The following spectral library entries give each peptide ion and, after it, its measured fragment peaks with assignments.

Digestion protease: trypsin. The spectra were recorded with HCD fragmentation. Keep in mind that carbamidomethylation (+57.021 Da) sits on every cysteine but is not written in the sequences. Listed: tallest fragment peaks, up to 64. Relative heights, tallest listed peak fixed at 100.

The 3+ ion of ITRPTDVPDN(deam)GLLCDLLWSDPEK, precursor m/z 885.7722
(213.089,12) [int(PD)]
(215.139,13) [b2]
(227.104,10) [int(PE)]
(250.120,10)
(276.066,21) [int(CD)]
(289.163,7)
(328.118,9)
(371.238,11) [b3]
(373.209,80) [y3]
(385.136,16) [int(PDN(deam)G)]
(389.148,47) [int(LCD)]
(480.204,9)
(488.235,23) [y4]
(502.233,21) [int(LLCD)]
(535.252,8)
(575.267,45) [y5]
(584.291,15) [b11^2+]
(640.839,10) [b12^2+]
(684.368,90) [b6]
(761.347,90) [y6]
(783.437,100) [b7]
(868.405,11)
(874.428,45) [y7]
(877.952,19)
(937.952,9)
(987.513,19) [y8]
(995.520,36) [b9]
(1049.475,11)
(1102.536,32) [y9]
(1110.548,24) [b10]
(1167.560,66) [b11]
(1252.661,16) [a12]
(1262.574,70) [y10]
(1264.630,10)
(1280.650,45) [b12]
(1281.633,26)
(1289.634,10)
(1375.671,29) [y11]
(1393.741,21) [b13]
(2395.788,9)
Reliability: 0.99